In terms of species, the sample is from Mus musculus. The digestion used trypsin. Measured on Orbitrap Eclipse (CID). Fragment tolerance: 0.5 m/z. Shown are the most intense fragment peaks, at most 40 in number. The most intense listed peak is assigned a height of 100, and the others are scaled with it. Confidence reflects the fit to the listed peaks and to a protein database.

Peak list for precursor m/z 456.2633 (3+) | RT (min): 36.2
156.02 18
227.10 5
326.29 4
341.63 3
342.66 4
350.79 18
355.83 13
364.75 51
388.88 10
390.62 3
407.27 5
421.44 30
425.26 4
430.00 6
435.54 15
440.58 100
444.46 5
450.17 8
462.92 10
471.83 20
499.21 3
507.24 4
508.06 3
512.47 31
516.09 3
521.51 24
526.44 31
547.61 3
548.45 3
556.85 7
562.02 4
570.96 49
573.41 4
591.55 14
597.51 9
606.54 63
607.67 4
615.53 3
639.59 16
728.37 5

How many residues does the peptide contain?
It contains 10 residues.

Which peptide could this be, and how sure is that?
#1 [TMTpro]-QGTHITVVAH (very strong, 99%)

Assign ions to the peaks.
b9++ = 606.54 | b4++ = 364.75 | b8++ = 570.96 | y5 = 526.44 | b7-H2O++ = 512.47 | b5++ = 421.44 | b7++ = 521.51 | b6++ = 471.83 | y1 = 156.02 | y6 = 639.59 | b3 = 591.55 | y7++ = 388.88 | b6-H2O++ = 462.92 | b9-H2O++ = 597.51 | b4 = 728.37 | y4-H2O = 407.27 | y2 = 227.10 | y4 = 425.26 | b3-H2O = 573.41 | y3 = 326.29